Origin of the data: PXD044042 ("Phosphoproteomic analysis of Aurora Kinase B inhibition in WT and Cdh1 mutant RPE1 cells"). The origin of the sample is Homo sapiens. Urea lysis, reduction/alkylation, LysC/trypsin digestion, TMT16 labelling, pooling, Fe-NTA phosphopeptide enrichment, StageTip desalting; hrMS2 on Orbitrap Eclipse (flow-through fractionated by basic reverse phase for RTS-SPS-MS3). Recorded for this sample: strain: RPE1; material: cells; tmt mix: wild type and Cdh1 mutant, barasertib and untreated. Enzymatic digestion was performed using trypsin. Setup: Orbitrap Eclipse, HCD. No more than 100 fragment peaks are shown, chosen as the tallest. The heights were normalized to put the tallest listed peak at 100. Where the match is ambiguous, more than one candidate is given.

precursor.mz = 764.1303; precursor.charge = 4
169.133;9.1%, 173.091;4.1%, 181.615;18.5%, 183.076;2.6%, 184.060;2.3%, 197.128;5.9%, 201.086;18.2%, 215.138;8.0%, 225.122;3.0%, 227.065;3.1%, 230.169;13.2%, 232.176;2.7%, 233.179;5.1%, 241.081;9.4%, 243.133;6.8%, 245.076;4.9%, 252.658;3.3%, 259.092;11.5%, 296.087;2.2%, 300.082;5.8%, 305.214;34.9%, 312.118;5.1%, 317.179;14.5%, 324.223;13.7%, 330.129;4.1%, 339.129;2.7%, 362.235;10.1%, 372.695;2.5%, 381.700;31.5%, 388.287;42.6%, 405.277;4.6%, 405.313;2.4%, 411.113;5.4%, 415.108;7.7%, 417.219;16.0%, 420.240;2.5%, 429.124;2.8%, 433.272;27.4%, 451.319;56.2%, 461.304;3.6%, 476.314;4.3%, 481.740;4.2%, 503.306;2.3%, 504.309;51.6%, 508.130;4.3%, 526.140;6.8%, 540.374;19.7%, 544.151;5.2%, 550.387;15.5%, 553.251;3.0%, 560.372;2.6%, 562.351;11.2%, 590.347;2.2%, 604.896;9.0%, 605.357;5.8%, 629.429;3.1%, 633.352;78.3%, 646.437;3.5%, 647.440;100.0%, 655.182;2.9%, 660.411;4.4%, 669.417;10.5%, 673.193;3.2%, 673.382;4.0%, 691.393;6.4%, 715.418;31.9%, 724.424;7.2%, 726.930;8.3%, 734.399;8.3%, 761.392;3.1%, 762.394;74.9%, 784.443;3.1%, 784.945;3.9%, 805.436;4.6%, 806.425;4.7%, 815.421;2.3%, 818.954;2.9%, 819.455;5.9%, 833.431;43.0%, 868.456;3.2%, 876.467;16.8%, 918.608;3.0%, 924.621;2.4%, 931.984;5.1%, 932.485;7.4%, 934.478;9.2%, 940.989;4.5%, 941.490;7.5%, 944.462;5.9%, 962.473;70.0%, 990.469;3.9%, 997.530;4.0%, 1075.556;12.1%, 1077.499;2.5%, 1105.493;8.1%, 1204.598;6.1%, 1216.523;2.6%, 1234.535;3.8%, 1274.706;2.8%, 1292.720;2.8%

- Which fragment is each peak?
  internal PV-CO at 169.133 | internal AE-CO at 173.091 | internal AE-H2O at 183.076 | internal PV at 197.128 | internal AE at 201.086 | internal EL-CO at 215.138 | internal EL-H2O at 225.122 | internal ED-H2O at 227.065 | internal EE-H2O at 241.081 | internal EL at 243.133 | internal ED at 245.076 | internal EE at 259.092 | tag ion at 305.214 | internal AEE-H2O at 312.118 | y3++ at 324.223 | internal AEE at 330.129 | b1 at 362.235 | a2 at 405.277 | b2 at 433.272 | y1 at 451.319 | a3 at 476.314 | b3 at 504.309 | y4++ at 540.374 | y2 at 550.387 | internal EK[TMTpro] at 562.351 | y5++ at 604.896 | a4 at 605.357 | y3-H2O at 629.429 | b4 at 633.352 | y3 at 647.440 | y6-H2O++ at 660.411 | y6++ at 669.417 | internal EEK[TMTpro]-H2O at 673.382 | internal EEK[TMTpro] at 691.393 | y7++ at 726.930 | a5 at 734.399 | b5 at 762.394 | y8++ at 784.443 | y8++ isotope at 784.945 | a6 at 805.436 | internal DEEK[TMTpro] at 806.425 | b6-H2O at 815.421 | y9-H3PO4++ at 818.954 | b6 at 833.431 | y10-H3PO4++ at 876.467 | a7 at 934.478 | y11-H3PO4++ at 940.989 | y11-H3PO4++ isotope at 941.490 | b7-H2O at 944.462 | b7 at 962.473 | y12-H3PO4++ at 997.530 | b8 at 1075.556 | b9 at 1204.598

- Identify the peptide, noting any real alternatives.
  [TMTpro]-GAAEEAELEDS[Phospho]DDEEK[TMTpro]PVK[TMTpro] [99%]